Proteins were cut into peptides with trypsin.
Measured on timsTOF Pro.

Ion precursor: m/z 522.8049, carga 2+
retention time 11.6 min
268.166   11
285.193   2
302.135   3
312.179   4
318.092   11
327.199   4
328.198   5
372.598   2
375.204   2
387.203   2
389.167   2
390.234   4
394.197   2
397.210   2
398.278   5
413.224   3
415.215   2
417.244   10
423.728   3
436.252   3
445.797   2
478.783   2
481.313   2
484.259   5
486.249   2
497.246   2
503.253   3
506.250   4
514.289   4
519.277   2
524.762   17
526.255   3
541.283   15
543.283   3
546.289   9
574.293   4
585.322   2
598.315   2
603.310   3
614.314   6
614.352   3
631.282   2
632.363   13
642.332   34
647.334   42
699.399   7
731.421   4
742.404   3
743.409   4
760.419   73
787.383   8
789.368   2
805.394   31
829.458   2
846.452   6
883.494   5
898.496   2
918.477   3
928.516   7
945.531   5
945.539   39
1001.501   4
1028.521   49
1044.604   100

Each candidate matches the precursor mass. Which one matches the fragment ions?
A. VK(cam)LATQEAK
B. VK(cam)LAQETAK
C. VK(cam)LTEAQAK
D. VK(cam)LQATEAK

VK(cam)LTEAQAK, candidate C.

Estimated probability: 90%
Fragment assignments:
268.166 b2-NH3
285.193 b2
302.135 int. TEA
328.198 y3-H2O
398.278 b3
415.215 int. LTEA
417.244 y4
481.313 b4-H2O
514.289 precursor-NH3++
546.289 y5
647.334 y6
699.399 b6
742.404 y7-H2O
760.419 y7
898.496 b8
928.516 y8-NH3
945.539 y8
1044.604 precursor